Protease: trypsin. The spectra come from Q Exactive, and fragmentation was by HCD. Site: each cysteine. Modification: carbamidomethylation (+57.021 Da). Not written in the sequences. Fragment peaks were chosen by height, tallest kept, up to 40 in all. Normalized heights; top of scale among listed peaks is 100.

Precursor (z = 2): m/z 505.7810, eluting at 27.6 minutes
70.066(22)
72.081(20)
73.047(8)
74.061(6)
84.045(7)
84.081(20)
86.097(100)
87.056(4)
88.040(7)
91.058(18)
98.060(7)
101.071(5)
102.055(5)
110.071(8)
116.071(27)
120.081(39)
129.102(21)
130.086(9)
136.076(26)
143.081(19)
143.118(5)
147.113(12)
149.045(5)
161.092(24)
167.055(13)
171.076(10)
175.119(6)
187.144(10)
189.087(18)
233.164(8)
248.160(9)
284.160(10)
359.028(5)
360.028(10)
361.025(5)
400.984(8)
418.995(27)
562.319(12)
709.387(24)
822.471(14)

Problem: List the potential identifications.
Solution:
#1 STLFNSLTK (almost certain)

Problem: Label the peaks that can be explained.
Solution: imm(T) at 74.061; imm(K-NH3) at 84.081; imm(L/I) at 86.097; imm(N) at 87.056; imm(F) at 120.081; y1-H2O at 129.102; y1-NH3 at 130.086; y1 at 147.113; a2 at 161.092; b2-H2O at 171.076; b2 at 189.087; y2 at 248.160; b3-H2O at 284.160; y5 at 562.319; y6 at 709.387; y7 at 822.471